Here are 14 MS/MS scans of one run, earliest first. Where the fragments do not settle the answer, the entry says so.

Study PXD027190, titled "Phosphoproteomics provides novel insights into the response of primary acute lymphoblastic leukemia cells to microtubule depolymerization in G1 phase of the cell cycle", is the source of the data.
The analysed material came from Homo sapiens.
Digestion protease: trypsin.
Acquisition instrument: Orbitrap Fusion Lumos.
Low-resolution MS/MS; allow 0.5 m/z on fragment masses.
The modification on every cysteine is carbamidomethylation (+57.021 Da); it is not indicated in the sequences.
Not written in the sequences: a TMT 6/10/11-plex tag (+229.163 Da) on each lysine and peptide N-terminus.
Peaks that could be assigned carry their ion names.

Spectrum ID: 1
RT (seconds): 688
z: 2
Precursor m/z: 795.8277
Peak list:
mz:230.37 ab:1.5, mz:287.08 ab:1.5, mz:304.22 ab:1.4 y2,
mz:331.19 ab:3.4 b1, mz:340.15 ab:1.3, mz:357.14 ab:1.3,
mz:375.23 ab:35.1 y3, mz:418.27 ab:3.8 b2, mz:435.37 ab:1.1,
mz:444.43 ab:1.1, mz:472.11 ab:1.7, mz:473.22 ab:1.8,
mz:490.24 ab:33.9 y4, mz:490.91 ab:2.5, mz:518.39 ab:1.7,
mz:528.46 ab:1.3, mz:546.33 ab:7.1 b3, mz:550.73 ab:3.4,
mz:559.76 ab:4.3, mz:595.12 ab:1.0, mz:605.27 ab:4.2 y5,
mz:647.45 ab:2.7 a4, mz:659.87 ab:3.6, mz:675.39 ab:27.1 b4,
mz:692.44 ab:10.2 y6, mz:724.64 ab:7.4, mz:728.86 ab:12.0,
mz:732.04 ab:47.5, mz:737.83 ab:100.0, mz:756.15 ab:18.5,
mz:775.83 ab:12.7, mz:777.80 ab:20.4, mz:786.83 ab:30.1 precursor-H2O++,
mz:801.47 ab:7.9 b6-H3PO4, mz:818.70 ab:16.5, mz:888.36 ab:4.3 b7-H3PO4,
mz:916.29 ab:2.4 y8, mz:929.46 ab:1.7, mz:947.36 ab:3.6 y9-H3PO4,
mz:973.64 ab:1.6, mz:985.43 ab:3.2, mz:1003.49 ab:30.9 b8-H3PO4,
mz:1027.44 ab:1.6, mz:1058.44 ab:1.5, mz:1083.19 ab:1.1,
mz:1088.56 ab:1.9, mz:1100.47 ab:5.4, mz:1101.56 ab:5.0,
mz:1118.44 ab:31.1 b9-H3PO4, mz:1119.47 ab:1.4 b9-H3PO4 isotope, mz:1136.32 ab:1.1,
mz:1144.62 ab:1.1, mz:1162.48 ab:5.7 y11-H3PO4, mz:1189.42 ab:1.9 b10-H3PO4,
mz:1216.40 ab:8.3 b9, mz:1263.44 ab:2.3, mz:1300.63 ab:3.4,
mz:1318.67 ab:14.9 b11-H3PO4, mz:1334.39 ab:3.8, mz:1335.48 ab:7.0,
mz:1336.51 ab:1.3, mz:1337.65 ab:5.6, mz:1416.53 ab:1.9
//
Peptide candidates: {"TSQEGS[+79.9663]SDDAER": 0.90, "TSQEGSS[+79.9663]DDAER": 0.10}
The site of the modification is ambiguous.
Modifications: phosphorylation on S6
Theoretical neutral mass: 1589.6409 Da
Precursor mass error: -0.1 ppm
Measured neutral mass: 1589.641 Da

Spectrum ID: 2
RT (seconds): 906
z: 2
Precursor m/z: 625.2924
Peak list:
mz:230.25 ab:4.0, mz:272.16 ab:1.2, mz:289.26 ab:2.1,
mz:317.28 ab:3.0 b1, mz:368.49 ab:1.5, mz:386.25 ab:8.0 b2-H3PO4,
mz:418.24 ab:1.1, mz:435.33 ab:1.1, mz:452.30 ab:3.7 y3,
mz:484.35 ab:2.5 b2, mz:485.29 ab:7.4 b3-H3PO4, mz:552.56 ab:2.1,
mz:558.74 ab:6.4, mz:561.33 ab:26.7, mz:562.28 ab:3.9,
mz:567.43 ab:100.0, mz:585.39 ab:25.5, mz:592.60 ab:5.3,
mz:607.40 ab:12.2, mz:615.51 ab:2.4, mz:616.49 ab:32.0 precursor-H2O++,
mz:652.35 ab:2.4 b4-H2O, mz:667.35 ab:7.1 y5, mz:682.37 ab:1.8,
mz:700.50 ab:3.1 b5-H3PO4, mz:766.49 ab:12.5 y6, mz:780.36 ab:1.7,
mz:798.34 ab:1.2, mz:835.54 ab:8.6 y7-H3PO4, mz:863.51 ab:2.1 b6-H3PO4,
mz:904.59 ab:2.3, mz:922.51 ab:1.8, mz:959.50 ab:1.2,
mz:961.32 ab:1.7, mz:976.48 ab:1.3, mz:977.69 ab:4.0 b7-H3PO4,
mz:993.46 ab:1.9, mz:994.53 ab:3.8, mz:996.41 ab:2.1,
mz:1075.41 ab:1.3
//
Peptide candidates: {"SS[+79.9663]VSQYNR": 0.98}
Modifications: phosphorylation on S2
Theoretical neutral mass: 1248.5703 Da
Precursor mass error: -0.0 ppm
Measured neutral mass: 1248.570 Da

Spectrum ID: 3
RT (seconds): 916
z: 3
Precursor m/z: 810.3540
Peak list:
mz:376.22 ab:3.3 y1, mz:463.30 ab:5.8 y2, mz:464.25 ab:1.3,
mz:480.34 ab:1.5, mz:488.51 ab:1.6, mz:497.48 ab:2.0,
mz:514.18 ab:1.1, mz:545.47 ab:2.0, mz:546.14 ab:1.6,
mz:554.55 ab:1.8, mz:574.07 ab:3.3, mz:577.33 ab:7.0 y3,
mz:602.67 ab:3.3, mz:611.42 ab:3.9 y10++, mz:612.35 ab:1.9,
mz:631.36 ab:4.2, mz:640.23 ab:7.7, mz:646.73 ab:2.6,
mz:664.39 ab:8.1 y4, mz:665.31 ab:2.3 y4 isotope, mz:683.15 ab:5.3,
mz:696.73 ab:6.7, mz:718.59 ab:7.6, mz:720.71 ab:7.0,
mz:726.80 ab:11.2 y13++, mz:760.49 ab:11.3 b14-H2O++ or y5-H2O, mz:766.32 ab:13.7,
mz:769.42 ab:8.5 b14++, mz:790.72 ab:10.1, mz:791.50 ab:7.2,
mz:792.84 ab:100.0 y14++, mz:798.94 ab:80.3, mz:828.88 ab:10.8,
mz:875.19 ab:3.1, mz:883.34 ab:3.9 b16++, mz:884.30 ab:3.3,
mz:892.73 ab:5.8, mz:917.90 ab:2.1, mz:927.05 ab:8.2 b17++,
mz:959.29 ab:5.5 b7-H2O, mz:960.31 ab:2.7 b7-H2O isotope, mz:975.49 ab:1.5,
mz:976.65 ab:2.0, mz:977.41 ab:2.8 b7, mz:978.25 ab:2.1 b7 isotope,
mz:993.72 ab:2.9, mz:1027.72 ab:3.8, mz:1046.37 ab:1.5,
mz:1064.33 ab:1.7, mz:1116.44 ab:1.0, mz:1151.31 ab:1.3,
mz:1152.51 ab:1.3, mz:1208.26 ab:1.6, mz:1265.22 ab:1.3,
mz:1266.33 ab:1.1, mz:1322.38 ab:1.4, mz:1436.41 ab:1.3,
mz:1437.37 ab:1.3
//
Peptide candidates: {"M[+15.9949]SGGS[+79.9663]TMSSGGGNTNNSNSK": 0.55, "M[+15.9949]S[+79.9663]GGSTMSSGGGNTNNSNSK": 0.10, "M[+15.9949]SGGST[+79.9663]MSSGGGNTNNSNSK": 0.10, "MSGGST[+79.9663]M[+15.9949]SSGGGNTNNSNSK": 0.10}
The site of the modification is ambiguous.
Measured neutral mass: 2428.040 Da

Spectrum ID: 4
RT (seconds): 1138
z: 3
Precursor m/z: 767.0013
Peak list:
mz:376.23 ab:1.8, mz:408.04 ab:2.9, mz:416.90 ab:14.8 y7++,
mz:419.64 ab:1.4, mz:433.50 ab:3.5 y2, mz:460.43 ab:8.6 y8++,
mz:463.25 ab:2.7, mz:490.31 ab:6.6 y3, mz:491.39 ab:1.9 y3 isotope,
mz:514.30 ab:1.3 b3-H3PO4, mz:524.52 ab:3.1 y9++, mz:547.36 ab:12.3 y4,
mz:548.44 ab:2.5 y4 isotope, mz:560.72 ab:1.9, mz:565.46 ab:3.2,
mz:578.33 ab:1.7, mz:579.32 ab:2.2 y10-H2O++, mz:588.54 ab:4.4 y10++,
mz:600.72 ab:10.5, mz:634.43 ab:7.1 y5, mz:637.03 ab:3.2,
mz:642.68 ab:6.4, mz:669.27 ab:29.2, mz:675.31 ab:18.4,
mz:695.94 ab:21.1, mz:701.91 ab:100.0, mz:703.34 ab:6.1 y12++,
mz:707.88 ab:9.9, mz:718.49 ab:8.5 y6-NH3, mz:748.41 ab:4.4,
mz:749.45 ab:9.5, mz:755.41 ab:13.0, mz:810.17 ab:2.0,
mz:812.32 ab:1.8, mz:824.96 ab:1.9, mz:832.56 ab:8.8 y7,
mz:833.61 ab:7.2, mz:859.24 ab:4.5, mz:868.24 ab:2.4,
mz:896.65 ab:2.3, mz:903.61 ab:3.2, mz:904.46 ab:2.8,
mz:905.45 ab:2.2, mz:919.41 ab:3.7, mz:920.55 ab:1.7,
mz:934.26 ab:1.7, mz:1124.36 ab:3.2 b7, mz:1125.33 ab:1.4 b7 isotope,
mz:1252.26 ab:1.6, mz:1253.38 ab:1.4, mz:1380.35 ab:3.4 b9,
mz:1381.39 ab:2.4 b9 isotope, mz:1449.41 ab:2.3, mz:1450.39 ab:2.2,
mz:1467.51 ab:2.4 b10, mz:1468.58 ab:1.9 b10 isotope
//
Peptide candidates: {"SQS[+79.9663]S[+79.9663]DTEQQSPTSGGGK": 0.55, "S[+79.9663]QSS[+79.9663]DTEQQSPTSGGGK": 0.20, "SQS[+79.9663]SDT[+79.9663]EQQSPTSGGGK": 0.10, "SQSS[+79.9663]DT[+79.9663]EQQSPTSGGGK": 0.05}
The site of the modification is ambiguous.
Measured neutral mass: 2297.982 Da

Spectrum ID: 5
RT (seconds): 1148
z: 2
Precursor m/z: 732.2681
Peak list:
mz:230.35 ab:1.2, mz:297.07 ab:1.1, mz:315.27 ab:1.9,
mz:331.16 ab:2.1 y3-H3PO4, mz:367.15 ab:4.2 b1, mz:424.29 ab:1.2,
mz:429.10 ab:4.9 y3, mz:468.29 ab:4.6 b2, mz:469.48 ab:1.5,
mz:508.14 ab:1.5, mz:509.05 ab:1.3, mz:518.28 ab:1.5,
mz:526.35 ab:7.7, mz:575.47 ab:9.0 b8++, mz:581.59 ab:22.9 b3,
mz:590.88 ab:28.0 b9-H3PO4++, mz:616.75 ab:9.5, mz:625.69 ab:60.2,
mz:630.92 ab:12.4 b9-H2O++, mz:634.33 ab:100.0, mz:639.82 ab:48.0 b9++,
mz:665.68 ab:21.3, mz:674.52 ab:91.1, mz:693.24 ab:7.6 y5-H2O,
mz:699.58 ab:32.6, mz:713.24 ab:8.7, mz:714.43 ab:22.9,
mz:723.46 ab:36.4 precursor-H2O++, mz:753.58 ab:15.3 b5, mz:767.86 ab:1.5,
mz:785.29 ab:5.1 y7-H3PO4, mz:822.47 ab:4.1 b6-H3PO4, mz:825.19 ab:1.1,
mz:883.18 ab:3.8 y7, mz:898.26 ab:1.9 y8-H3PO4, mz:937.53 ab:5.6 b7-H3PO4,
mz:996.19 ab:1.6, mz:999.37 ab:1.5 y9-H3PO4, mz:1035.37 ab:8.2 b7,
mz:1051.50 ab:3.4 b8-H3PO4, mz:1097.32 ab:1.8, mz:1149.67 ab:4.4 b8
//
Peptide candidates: {"HTLGDS[+79.9663]DNES[+79.9663]": 0.99}
Modifications: phosphorylation on S6 and phosphorylation on S10
Theoretical neutral mass: 1462.5217 Da
Precursor mass error: -0.1 ppm
Measured neutral mass: 1462.522 Da

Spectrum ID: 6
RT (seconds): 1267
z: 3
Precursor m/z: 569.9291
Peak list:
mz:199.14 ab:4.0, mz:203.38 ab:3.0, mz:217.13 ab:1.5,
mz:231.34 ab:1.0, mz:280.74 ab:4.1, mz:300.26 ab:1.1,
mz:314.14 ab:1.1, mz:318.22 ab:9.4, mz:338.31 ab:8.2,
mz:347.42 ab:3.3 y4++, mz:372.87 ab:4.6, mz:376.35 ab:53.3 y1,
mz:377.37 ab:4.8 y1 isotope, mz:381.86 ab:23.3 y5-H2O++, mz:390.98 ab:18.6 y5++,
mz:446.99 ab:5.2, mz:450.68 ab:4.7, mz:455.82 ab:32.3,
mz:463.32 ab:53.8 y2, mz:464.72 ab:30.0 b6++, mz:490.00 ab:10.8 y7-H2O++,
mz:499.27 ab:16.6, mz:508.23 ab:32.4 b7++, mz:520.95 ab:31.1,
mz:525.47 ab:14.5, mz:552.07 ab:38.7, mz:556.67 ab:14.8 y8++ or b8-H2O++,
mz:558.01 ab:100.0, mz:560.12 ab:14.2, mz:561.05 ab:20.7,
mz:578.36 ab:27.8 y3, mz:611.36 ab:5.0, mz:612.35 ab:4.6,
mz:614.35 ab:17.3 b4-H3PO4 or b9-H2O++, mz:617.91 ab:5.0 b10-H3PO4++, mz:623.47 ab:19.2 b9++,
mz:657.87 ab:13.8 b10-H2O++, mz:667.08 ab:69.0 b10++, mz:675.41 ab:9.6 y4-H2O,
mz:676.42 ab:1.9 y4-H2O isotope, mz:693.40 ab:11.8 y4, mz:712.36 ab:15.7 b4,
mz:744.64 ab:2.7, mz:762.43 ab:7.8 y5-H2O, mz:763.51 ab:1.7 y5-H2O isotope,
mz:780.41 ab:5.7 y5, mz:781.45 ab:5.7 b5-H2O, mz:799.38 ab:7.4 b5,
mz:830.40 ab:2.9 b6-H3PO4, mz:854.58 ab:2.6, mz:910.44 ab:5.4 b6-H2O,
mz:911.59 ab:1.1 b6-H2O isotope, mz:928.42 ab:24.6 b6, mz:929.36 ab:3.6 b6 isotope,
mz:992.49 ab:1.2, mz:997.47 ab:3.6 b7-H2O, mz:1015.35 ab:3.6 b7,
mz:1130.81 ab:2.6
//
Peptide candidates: {"SLS[+79.9663]DSESDDSK": 0.75, "S[+79.9663]LSDSESDDSK": 0.25}
The site of the modification is ambiguous.
Measured neutral mass: 1706.765 Da

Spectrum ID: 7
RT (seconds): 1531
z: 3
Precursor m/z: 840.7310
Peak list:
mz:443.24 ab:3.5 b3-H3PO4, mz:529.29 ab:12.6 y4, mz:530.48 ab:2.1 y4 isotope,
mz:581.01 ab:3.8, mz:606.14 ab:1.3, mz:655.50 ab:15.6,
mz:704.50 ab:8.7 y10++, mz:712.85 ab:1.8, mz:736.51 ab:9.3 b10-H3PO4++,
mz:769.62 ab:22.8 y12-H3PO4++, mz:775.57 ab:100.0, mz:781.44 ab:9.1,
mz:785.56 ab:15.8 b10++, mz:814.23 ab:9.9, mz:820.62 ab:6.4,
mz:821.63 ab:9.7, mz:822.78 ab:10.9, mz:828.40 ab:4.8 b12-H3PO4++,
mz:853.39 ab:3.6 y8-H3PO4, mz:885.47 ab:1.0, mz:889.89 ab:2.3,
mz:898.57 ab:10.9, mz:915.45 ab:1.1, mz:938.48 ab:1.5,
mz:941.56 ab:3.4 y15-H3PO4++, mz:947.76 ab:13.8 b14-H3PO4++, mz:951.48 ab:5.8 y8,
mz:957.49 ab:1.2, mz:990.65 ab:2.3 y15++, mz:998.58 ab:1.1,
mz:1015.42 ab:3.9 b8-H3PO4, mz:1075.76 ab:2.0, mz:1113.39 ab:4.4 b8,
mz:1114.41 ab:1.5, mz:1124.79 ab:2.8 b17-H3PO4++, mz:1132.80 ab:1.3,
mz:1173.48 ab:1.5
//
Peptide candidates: {"SGS[+79.9663]SQELDVKPSAS[+79.9663]PQER": 0.50, "S[+79.9663]GSSQELDVKPSAS[+79.9663]PQER": 0.30, "SGSS[+79.9663]QELDVKPSAS[+79.9663]PQER": 0.15}
The site of the modification is ambiguous.
Measured neutral mass: 2519.171 Da

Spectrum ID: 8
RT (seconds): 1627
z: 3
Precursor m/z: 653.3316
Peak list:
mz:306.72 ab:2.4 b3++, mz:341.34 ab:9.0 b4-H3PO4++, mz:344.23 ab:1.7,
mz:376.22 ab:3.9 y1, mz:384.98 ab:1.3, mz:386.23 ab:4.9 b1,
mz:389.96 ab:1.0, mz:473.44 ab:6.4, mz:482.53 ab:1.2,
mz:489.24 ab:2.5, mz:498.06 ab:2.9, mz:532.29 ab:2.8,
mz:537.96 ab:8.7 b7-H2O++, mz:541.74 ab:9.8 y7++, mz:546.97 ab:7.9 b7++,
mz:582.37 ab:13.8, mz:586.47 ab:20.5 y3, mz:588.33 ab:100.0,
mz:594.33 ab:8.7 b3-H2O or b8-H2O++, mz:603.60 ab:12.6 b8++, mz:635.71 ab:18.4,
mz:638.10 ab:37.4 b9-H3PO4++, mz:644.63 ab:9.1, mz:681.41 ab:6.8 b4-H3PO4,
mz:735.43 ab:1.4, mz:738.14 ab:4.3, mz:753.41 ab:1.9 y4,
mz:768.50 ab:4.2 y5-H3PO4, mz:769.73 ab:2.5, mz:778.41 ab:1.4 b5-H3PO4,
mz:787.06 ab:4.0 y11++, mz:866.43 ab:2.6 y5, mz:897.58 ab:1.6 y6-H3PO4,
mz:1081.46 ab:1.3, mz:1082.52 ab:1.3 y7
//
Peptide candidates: {"RPES[+79.9663]PSEIS[+79.9663]PIK": 0.99}
Modifications: phosphorylation on S4 and phosphorylation on S9
Theoretical neutral mass: 1956.9729 Da
Precursor mass error: +0.1 ppm
Measured neutral mass: 1956.973 Da

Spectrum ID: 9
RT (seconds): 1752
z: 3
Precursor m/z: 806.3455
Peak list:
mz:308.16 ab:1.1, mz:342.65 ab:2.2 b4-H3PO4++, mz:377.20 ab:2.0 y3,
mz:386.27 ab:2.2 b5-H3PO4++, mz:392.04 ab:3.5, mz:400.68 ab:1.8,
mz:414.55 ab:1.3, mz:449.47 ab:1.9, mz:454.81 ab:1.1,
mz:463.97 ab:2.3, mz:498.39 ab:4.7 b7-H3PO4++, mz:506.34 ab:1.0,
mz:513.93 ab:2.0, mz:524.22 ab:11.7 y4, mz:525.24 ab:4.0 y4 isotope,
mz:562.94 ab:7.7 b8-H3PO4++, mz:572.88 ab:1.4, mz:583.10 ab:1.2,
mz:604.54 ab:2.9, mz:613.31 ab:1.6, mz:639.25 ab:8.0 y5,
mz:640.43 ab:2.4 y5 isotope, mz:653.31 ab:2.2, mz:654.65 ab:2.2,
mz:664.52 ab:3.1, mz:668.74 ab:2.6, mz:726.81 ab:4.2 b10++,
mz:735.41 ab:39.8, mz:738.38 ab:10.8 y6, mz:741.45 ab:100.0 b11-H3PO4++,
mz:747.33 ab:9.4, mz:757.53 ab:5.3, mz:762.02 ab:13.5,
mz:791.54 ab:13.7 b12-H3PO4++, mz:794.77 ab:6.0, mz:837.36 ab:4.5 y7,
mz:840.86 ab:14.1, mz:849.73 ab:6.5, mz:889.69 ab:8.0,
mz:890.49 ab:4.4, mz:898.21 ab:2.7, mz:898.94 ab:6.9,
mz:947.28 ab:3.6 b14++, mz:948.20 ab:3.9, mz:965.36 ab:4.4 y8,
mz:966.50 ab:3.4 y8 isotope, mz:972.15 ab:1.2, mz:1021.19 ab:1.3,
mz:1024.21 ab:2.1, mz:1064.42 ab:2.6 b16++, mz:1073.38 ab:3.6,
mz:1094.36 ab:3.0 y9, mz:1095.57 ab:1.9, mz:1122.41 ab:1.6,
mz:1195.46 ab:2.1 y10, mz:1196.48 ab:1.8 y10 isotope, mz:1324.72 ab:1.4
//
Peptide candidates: {"QTRS[+79.9663]SGS[+79.9663]ETEQVVDFSDR": 0.65, "QTRSS[+79.9663]GS[+79.9663]ETEQVVDFSDR": 0.15, "QTRS[+79.9663]S[+79.9663]GSETEQVVDFSDR": 0.10}
The site of the modification is ambiguous.
Measured neutral mass: 2416.015 Da

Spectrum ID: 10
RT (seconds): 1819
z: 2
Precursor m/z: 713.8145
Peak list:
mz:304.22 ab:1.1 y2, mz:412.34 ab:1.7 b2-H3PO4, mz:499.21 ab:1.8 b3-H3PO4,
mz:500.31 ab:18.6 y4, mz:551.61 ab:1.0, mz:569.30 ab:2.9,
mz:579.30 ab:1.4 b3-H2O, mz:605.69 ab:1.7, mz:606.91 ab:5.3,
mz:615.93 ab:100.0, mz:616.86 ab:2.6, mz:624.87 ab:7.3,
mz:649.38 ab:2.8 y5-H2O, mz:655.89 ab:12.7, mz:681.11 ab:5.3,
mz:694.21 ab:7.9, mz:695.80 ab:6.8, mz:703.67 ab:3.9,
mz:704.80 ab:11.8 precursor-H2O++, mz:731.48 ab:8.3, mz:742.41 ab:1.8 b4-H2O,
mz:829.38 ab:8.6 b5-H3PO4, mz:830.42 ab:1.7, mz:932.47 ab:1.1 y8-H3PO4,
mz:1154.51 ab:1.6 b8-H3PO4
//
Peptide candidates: {"S[+79.9663]LSYS[+79.9663]PVER": 0.98}
Modifications: phosphorylation on S1 and phosphorylation on S5
Theoretical neutral mass: 1425.6145 Da
Precursor mass error: -0.0 ppm
Measured neutral mass: 1425.614 Da

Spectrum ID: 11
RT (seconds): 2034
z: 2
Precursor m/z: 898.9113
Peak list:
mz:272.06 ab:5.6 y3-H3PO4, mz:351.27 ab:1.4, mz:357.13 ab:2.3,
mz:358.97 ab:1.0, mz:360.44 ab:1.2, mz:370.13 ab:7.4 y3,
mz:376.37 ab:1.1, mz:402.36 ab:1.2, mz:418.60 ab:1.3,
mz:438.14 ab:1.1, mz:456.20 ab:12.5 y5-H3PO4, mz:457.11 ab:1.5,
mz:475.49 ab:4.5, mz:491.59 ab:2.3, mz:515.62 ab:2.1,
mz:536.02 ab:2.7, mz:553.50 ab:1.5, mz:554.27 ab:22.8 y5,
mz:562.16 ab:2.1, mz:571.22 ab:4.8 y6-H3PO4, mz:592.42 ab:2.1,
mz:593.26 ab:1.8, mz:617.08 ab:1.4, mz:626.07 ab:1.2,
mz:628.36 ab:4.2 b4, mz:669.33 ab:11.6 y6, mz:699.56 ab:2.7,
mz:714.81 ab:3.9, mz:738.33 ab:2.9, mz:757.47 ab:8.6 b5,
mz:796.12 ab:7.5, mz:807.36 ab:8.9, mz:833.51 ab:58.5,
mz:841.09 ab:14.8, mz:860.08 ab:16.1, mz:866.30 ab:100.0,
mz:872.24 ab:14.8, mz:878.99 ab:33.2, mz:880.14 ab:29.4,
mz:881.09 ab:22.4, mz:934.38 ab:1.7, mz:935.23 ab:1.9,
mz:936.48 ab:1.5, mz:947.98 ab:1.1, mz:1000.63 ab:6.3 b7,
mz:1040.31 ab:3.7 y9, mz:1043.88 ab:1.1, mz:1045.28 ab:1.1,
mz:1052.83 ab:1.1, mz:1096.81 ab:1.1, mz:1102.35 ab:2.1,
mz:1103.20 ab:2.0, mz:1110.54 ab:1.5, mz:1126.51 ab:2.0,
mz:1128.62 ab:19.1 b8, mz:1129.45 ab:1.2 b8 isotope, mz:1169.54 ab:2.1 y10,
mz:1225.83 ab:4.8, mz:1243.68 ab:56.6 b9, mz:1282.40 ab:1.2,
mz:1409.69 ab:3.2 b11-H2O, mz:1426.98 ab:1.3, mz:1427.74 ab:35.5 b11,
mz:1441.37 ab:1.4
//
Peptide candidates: {"ATLLEDQQDPSPSS[+79.9663]": 0.70, "ATLLEDQQDPSPS[+79.9663]S": 0.25}
The site of the modification is ambiguous.
Measured neutral mass: 1795.808 Da

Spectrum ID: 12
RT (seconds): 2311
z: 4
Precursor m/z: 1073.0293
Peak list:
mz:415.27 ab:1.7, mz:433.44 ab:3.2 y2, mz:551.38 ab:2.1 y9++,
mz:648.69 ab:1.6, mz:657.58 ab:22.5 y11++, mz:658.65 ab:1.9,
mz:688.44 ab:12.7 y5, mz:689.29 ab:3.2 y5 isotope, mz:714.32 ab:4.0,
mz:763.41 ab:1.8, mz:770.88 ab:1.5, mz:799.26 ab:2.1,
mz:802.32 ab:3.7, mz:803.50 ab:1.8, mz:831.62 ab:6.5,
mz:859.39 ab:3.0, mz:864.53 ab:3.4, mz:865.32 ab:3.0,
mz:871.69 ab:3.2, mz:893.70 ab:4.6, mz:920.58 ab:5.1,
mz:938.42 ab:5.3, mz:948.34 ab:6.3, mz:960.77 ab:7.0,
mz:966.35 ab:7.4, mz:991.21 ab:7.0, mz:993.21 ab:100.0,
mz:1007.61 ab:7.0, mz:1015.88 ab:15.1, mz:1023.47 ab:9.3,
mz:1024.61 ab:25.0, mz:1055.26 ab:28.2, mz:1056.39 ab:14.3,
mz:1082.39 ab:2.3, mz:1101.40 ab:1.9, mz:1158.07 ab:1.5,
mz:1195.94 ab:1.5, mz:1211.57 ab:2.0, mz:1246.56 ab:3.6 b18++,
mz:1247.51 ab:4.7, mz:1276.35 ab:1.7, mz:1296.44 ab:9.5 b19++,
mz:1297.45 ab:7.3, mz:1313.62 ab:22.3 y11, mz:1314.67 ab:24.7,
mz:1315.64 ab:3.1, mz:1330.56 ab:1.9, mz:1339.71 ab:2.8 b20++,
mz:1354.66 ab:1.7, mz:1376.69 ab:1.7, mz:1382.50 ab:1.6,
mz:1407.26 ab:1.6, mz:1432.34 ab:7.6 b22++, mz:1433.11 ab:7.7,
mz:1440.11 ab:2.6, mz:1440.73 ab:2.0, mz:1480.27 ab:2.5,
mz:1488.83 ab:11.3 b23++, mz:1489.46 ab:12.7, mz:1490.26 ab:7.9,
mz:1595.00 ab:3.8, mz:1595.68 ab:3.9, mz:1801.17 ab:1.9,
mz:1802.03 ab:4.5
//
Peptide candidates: {"Y[+79.9663]TLENKEEGSLSDTEADAVSGQLPDPTTNPSAGK": 0.35, "YTLENKEEGSLS[+79.9663]DTEADAVSGQLPDPTTNPSAGK": 0.20, "YTLENKEEGS[+79.9663]LSDTEADAVSGQLPDPTTNPSAGK": 0.20, "YTLENKEEGSLSDT[+79.9663]EADAVSGQLPDPTTNPSAGK": 0.05}
The site of the modification is ambiguous.
Measured neutral mass: 4288.088 Da

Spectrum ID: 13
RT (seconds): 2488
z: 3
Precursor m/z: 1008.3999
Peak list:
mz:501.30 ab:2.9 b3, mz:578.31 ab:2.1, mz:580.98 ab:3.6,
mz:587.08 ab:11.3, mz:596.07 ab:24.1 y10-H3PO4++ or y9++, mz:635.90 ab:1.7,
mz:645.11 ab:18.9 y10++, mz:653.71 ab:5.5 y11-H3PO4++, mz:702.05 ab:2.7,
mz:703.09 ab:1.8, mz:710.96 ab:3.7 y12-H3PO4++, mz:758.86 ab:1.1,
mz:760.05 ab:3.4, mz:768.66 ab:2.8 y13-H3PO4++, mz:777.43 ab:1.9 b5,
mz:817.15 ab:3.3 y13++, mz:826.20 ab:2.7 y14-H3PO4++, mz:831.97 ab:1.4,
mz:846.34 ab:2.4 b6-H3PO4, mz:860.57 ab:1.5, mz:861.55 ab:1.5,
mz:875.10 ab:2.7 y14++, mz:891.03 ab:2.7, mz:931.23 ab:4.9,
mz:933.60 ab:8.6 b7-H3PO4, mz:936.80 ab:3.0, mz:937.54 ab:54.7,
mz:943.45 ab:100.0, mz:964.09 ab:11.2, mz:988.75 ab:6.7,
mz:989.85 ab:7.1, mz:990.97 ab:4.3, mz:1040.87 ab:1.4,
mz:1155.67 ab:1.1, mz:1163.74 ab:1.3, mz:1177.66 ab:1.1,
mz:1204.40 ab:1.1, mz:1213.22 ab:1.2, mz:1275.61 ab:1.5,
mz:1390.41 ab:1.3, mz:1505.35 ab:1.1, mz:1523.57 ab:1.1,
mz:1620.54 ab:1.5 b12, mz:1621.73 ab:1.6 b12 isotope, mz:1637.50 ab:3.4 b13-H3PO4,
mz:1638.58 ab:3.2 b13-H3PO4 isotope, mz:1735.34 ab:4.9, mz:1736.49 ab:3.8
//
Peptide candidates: {"GVDFES[+79.9663]SEDDDDDPFMNTSS[+79.9663]LRR": 0.30, "GVDFES[+79.9663]SEDDDDDPFMNTS[+79.9663]SLRR": 0.25, "GVDFESS[+79.9663]EDDDDDPFMNTSS[+79.9663]LRR": 0.10, "GVDFESS[+79.9663]EDDDDDPFMNTS[+79.9663]SLRR": 0.10}
The site of the modification is ambiguous.
Measured neutral mass: 3022.178 Da

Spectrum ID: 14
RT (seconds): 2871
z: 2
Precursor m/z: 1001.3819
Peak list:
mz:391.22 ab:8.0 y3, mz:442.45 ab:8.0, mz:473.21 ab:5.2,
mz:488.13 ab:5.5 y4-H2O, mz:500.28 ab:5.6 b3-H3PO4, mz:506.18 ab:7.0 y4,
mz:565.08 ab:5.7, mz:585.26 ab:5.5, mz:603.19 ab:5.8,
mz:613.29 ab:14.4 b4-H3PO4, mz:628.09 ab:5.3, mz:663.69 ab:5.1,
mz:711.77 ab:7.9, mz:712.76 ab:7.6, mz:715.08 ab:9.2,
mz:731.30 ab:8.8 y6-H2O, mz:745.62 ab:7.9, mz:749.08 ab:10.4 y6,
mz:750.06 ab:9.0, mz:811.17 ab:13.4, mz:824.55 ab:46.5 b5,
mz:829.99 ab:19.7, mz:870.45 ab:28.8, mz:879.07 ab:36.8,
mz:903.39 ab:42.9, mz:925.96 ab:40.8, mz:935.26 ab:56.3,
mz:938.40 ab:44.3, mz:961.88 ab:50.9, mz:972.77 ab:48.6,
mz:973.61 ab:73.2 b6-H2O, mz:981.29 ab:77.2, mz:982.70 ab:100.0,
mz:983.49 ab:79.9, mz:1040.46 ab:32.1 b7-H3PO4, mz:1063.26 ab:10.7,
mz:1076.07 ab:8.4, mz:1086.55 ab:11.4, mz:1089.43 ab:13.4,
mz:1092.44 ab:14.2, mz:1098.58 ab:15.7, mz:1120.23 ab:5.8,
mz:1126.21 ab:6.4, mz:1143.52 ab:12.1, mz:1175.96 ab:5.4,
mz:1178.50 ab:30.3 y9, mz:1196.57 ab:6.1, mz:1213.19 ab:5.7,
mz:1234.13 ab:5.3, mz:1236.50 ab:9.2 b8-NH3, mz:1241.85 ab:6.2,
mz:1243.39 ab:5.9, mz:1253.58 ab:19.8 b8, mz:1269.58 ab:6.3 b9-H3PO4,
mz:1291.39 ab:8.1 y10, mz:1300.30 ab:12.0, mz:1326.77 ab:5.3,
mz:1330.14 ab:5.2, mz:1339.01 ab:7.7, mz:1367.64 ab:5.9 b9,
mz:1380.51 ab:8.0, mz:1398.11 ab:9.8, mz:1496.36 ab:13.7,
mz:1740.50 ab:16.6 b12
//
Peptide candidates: {"NSS[+79.9663]LLS[+79.9663]FDNEDENE": 0.50, "NS[+79.9663]SLLS[+79.9663]FDNEDENE": 0.45}
The site of the modification is ambiguous.
Measured neutral mass: 2000.749 Da